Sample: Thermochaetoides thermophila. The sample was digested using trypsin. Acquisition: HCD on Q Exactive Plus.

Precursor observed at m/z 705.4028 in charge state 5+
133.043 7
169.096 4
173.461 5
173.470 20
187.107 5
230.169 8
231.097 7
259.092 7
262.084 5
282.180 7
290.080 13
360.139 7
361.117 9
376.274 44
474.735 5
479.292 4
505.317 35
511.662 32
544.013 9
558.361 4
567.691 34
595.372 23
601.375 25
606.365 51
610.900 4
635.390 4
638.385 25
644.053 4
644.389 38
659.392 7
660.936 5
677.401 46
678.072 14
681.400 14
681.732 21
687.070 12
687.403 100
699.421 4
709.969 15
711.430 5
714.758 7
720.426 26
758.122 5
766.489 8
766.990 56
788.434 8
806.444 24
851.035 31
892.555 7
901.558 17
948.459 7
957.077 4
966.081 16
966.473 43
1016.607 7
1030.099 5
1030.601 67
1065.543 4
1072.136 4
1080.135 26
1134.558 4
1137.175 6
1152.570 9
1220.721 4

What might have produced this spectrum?
- (tmt)-K(tmt)K(tmt)FEVVNPATEEVIVSVC(cam)EATEK(tmt): firm

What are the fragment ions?
- 133.043: C(cam) immonium
- 169.096: internal-PA
- 187.107: internal-VS
- 230.169: whole tag
- 231.097: internal-TE
- 259.092: internal-EE
- 262.084: internal-C(cam)E-CO
- 290.080: internal-C(cam)E
- 360.139: internal-TEE
- 361.117: internal-C(cam)EA
- 376.274: y1
- 474.735: y6-H2O 2+
- 505.317: y2
- 511.662: b7 3+
- 544.013: b8 3+
- 567.691: b9 3+
- 601.375: b10 3+
- 606.365: y3
- 610.900: b4 2+
- 644.389: b11 3+
- 659.392: y4-H2O
- 677.401: y4
- 687.403: b12 3+
- 709.969: b6 2+
- 720.426: b13 3+
- 758.122: b14 3+
- 766.990: b7 2+
- 788.434: y5-H2O
- 806.444: y5
- 851.035: b9 2+
- 892.555: b10-H2O 2+
- 901.558: b10 2+
- 948.459: y6-H2O
- 957.077: b11-H2O 2+
- 966.081: b11 2+
- 966.473: y6
- 1030.601: b12 2+
- 1065.543: y7
- 1080.135: b13 2+
- 1134.558: y8-H2O
- 1152.570: y8
- 1220.721: b16-H2O 2+

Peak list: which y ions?
y1, y2, y3, y4, y5, y6, y7 and y8.

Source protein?
aldehyde dehydrogenase (NAD(+)) (CTHT_0006570, G0RYG1, Chaetomium thermophilum), residues 128 to 150.

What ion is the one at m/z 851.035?
The signal at m/z 851.035 corresponds to b9 2+, namely the first 9 residues (KKFEVVNPA), charge 2+.